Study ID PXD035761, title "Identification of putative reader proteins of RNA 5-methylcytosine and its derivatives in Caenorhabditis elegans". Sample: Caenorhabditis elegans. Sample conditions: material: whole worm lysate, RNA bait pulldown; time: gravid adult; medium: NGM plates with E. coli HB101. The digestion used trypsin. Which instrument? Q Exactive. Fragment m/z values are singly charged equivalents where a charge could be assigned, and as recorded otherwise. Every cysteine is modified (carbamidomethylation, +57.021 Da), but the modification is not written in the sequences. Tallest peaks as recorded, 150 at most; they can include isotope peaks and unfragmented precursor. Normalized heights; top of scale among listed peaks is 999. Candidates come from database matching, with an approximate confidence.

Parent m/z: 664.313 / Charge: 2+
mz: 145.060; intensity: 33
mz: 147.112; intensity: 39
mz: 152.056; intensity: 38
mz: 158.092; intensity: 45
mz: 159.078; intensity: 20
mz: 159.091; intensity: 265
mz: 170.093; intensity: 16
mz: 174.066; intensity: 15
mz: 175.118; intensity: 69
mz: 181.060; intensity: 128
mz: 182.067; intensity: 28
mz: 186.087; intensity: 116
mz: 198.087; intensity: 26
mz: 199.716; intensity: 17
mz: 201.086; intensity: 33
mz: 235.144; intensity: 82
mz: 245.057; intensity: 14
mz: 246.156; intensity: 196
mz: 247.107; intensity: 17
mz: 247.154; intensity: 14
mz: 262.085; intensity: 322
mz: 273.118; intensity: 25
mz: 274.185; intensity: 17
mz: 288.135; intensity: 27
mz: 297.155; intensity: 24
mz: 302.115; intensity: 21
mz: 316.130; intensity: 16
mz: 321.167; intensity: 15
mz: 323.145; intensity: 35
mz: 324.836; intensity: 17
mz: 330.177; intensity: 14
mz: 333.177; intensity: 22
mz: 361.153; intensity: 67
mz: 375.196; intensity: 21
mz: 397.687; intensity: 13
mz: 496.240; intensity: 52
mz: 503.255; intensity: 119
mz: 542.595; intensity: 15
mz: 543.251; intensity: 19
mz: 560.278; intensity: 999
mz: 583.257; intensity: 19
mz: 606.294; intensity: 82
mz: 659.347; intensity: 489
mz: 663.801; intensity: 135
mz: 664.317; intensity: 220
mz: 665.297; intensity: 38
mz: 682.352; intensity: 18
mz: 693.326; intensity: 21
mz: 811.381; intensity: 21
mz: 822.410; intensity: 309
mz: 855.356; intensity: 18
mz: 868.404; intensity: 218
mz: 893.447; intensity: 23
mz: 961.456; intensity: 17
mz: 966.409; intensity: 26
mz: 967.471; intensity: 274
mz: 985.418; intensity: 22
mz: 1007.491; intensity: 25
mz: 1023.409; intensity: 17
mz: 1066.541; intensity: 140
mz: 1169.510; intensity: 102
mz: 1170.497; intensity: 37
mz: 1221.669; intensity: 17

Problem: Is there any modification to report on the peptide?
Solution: The answer is yes: oxidation on M2.

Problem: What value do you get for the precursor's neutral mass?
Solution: That works out to 1326.611 Da: (m/z − 1.00728) × 2.

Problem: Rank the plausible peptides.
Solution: {"NM[Oxidation]VVGESVYGEK": 0.99}

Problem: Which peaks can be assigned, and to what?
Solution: 147.112 y1, 198.087 b2-64, 245.057 b2-17, 262.085 b2, 297.155 b3-64, 333.177 y3, 361.153 b3, 496.240 y4, 664.317 precursor^2+, 811.381 y7, 868.404 y8, 967.471 y9, 1066.541 y10

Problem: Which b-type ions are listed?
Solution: b2 and b3.